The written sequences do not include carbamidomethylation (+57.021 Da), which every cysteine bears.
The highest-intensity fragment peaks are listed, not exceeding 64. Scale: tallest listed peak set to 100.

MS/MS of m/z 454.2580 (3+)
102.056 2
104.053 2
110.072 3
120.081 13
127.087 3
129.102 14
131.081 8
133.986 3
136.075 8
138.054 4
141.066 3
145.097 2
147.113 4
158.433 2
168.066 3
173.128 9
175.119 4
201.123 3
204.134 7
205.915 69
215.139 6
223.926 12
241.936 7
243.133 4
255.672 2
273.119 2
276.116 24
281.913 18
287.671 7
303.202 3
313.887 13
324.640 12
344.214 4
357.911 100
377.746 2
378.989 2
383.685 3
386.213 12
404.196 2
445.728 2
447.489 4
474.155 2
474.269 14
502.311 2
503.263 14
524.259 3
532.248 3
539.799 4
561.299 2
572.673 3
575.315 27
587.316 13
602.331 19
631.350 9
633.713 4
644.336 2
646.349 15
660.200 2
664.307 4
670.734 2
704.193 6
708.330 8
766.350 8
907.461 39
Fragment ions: imm. M (104.053) | y1-H2O (129.102) | y1 (147.113) | y2 (204.134) | b4-H2O^2 (243.133) | y3 (303.202) | b3 (404.196) | y5 (474.269) | b4 (503.263) | y6 (575.315) | b5 (602.331) | y7 (646.349)
Top hit: M(ox)QKVVLATGNVGK (confidence 0.99)
PTMs: oxidation on M1
Share of listed intensity explained: 20%
Bond coverage: 9 of 12
Protein: dITP/XTP pyrophosphatase (rdgB, P52061)
Location: 1-13
Organism: Escherichia coli
Observed mass: 1359.752 Da
Stretches of unproven order: M1-K3, G9-N10

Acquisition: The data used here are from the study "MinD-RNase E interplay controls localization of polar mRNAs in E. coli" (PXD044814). The analysed material came from Escherichia coli. Peptides were generated by digestion with trypsin. Spectra were acquired on Q Exactive Plus. Fragments with a clear isotope pattern were recalculated as singly charged ions.